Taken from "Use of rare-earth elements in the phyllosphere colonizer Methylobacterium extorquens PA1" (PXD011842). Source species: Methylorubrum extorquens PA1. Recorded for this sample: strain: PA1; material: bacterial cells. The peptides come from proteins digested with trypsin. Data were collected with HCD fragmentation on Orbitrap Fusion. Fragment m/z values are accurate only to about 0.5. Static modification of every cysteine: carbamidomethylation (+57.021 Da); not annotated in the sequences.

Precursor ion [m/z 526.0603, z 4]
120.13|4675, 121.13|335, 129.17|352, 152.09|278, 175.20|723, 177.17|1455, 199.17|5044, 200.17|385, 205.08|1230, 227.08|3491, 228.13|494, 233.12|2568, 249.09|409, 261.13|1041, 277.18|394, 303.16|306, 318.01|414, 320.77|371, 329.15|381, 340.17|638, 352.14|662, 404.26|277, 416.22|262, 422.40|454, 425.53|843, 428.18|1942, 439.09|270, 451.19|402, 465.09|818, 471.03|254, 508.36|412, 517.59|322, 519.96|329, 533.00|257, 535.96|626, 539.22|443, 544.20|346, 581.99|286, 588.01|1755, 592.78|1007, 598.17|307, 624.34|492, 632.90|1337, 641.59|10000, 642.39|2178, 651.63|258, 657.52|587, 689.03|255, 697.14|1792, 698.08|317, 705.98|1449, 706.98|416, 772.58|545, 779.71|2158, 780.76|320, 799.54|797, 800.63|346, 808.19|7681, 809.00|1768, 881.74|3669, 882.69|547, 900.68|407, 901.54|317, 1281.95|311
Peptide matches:
- ILLFGFEPNGLKDQLLKR, probability 0.99
Modified residues: none | Theoretical neutral mass: 2100.2095 Da | Bond coverage: 12 of 17 | Protein: Formylmethanofuran--tetrahydromethanopterin formyltransferase (ffsA, A0ABF7PFI7) | Protein positions: 77-94 | Species: Methylorubrum extorquens | Measured neutral mass: 2100.212 Da
Peak annotations: imm(F) at 120.13, y2++ at 152.09, y1+ at 175.20, a2+ at 199.17, b2+ at 227.08, y2+ at 303.16, y5++ at 329.15, b3+ at 340.17, y3+ at 416.22, y11+++ at 428.18, y12-H2O+++ at 465.09, b5+ at 544.20, y15+++ at 588.01, y10++ at 592.78, y11++ at 641.59, y12-H2O++ or y12-NH3++ at 697.14, y12++ at 705.98, y6+ at 772.58, y13++ at 779.71, y14++ at 808.19, y15++ at 881.74